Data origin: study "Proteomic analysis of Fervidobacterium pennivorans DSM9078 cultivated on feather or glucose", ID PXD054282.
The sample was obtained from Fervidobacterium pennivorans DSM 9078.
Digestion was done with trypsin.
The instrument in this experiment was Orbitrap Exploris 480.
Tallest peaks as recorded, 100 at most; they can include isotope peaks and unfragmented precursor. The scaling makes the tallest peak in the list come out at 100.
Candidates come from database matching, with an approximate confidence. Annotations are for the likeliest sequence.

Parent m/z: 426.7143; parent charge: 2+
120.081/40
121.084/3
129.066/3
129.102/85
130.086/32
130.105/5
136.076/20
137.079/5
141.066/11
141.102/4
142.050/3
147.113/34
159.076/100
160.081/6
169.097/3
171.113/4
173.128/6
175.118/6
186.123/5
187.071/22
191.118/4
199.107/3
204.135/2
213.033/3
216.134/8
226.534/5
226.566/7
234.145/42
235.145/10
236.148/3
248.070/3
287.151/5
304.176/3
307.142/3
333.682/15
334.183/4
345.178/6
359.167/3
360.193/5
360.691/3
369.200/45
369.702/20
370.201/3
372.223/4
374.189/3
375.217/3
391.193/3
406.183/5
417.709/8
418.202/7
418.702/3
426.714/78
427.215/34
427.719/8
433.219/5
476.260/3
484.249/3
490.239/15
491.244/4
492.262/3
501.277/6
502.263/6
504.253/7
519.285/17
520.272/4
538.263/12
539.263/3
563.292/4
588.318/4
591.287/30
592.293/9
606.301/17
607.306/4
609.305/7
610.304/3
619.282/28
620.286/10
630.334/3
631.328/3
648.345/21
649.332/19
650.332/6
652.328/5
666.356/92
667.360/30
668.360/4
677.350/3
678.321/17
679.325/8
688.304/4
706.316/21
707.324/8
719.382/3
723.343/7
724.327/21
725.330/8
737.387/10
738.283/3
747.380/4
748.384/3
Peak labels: y1 +K (147.113), y2 +S (234.145), y4 +RE (519.285), y5 +F (666.356), y5^2 (333.682), y6 +A (737.387), y6^2 (369.200), b2 +DA (187.071), b4 +FR (490.239), b5 +E (619.282), b6 +S (706.316), y1-18 (129.102), y1-17 (130.086), y2-18 (216.134), y3-18 (345.178), y4-18 (501.277), y4-17 (502.263), y5-18 (648.345), y5-17 (649.332), y6-18 (719.382), y6-18^2 (360.193), b6-18 (688.304), a2 (159.076), a5 (591.287), a6 (678.321), parent-18^2 (417.709), parent-17^2 (418.202), parent^2 (426.714), int FR (304.176), int FRE (433.219), int AFRE (504.253), imm. F (120.081), imm. F iso1 (121.084), y1-18 iso1 (130.105), a2 iso1 (160.081), y5^2 iso1 (334.183), y6-18^2 iso1 (360.691), y6^2 iso1 (369.702), y6^2 iso2 (370.201), parent-17^2 iso1 (418.702), parent^2 iso1 (427.215), parent^2 iso2 (427.719), b4 iso1 (491.244), a5 iso1 (592.293), b5 iso1 (620.286), y5-17 iso1 (650.332), y5 iso1 (667.360), y5 iso2 (668.360), a6 iso1 (679.325), b6 iso1 (707.324)
Plausible peptides:
#1 DAFRESK (prob. 0.99)
Mods: none
Error: +0.4 ppm
Matched intensity: 79%
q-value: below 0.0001
Observed mass: 851.414 Da
Cleavage: one end was not made by the enzyme
Order taken from the database: none